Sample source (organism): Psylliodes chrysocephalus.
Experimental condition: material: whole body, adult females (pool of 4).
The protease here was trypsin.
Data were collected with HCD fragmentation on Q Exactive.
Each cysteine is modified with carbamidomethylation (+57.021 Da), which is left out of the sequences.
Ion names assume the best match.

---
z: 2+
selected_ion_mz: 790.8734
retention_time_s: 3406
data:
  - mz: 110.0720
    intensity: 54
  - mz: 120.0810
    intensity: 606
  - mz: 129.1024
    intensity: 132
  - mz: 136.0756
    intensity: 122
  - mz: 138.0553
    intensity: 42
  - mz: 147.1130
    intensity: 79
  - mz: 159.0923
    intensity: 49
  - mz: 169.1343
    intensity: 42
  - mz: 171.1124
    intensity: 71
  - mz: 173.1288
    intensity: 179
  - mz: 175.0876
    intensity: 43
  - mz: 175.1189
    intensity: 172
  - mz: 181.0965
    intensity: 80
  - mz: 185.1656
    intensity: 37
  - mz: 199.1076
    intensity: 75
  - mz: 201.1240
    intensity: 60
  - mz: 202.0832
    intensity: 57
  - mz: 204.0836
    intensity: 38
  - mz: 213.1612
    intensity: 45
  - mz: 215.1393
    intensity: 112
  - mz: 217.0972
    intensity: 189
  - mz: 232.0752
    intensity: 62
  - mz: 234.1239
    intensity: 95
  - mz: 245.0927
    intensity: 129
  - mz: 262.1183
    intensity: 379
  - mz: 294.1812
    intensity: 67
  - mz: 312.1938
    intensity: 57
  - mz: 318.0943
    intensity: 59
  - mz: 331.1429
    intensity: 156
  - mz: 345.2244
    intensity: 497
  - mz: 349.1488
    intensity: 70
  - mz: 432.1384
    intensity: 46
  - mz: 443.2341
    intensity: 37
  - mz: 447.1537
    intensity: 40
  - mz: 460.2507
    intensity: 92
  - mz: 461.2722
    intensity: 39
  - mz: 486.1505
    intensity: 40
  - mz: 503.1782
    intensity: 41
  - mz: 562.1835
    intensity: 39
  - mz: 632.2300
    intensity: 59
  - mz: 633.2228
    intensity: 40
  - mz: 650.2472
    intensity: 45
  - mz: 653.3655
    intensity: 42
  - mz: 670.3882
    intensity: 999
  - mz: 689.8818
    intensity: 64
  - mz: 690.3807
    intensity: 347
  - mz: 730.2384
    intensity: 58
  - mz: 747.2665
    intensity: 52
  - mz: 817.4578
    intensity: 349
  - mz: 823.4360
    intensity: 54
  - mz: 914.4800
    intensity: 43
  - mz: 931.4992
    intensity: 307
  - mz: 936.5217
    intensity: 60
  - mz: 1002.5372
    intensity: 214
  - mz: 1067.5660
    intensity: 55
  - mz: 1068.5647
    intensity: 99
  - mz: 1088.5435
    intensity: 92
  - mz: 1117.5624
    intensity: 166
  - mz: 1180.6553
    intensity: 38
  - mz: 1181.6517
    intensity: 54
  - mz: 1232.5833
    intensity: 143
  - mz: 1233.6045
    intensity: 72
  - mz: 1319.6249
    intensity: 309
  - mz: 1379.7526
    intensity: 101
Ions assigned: 175.1189 y1; 345.2244 y3; 460.2507 y4; 670.3882 y6; 817.4578 y7; 931.4992 y8; 1002.5372 y9; 1117.5624 y10; 1232.5833 y11; 1319.6249 y12; 262.1183 b2; 349.1488 b3; 650.2472 b6; 653.3655 y6-17; 914.4800 y8-17; 245.0927 b2-17; 331.1429 b3-18; 447.1537 b4-17; 562.1835 b5-17; 632.2300 b6-18; 234.1239 a2; 171.1124 int. GL; 202.0832 int. NS; 318.0943 int. SDD; 432.1384 int. NSDD; 120.0810 immonium F
Candidates, best first:
  FNSDDANFPLDGLR [near certain, 99%]
Modified residues: none; Chemical formula: C69H101N19O24; Calculated mass: 1579.7267 Da; Precursor error: +3.5 ppm; Share of listed intensity explained: 64%; Bonds covered: 10 of 13; Organism: Psylliodes chrysocephalus; Observed mass: 1579.732 Da